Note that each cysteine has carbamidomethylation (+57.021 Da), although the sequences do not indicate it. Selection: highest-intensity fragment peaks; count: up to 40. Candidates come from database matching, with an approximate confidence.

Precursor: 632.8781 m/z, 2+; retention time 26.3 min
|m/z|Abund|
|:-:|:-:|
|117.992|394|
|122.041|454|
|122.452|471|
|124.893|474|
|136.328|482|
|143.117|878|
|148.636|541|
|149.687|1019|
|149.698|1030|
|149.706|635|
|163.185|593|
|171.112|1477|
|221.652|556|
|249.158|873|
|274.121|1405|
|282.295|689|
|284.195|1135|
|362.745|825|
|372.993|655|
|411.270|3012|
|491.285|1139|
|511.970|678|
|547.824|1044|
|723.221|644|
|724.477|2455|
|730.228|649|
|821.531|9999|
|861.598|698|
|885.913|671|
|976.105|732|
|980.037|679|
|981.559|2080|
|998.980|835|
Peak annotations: 143.117 a2; 171.112 b2; 274.121 internal LC; 284.195 b3; 362.745 y6^2+; 411.270 y7^2+; 491.285 y8^2+; 547.824 y9^2+; 724.477 y6; 821.531 y7; 981.559 y8
First choice: AVLCPPPVKKR
Reliability: 90%
PTMs: only the fixed ones; Calculated monoisotopic mass: 1263.7485 Da; Bonds covered: 4 of 10; Source protein: Ras-related C3 botulinum toxin substrate 1 (Rac1, P63001); Residues: 175-185; Organism: Mus musculus; Measured neutral mass: 1263.742 Da; Order not fixed by the main ion series: A1-V2, P6-R11

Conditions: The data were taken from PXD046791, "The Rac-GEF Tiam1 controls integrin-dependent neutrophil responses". The sample comes from Mus musculus. For digestion, trypsin was used. Recorded with HCD fragmentation (instrument: Orbitrap Fusion Lumos).